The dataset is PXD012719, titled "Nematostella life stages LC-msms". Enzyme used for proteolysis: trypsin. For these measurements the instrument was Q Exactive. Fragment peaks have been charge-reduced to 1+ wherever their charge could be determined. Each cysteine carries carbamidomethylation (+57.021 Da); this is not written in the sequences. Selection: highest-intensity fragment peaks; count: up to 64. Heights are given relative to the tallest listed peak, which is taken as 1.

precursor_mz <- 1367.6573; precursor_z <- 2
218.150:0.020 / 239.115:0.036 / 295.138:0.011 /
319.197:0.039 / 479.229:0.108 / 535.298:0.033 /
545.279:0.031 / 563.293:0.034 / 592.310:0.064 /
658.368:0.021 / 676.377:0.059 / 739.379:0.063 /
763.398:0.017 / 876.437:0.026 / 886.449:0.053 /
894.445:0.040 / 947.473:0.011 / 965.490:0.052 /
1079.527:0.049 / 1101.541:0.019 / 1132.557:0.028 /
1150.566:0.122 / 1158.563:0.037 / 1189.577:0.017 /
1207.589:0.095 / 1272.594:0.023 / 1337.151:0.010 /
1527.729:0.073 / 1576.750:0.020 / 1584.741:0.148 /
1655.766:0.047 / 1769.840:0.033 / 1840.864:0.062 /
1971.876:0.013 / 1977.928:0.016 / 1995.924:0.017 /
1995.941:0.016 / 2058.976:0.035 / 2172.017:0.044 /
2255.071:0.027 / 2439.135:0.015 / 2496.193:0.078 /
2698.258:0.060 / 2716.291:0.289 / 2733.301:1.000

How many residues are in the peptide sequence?
Peptide length = 27 residues.

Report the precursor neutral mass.
Using (m/z − 1.00728) × 2, the mass is 2733.300 Da.

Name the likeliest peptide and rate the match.
HTGPGILSMANAGPGTNGSQFFLCTAK
Confidence: secure, 99%

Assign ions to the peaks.
- y_2, 218.15
- b_2, 239.12
- y_3, 319.20
- y_4, 479.23
- a_6, 535.30
- b_6-H2O, 545.28
- b_6, 563.29
- y_5, 592.31
- b_7-H2O, 658.37
- b_7, 676.38
- y_6, 739.38
- b_8, 763.40
- b_9-H2O, 876.44
- y_7, 886.45
- b_9, 894.45
- b_10-H2O, 947.47
- b_10, 965.49
- b_11, 1079.53
- y_9, 1101.54
- b_12-H2O, 1132.56
- b_12, 1150.57
- y_10, 1158.56
- b_13-H2O, 1189.58
- b_13, 1207.59
- y_11, 1272.59
- y_14, 1527.73
- b_17, 1576.75
- y_15, 1584.74
- y_16, 1655.77
- y_17, 1769.84
- y_18, 1840.86
- y_19, 1971.88
- b_21-H2O, 1977.93
- b_21, 1995.94
- y_21, 2172.02
- y_25, 2496.19

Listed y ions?
y2, y3, y4, y5, y6, y7, y9, y10, y11, y14, y15, y16, y17, y18, y19, y21 and y25.

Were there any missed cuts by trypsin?
Count: 0.

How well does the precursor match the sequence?
The theoretical m/z is 1367.6574, which gives an error of -0.1 ppm.

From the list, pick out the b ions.
b2, b6, b7, b8, b9, b10, b11, b12, b13, b17 and b21.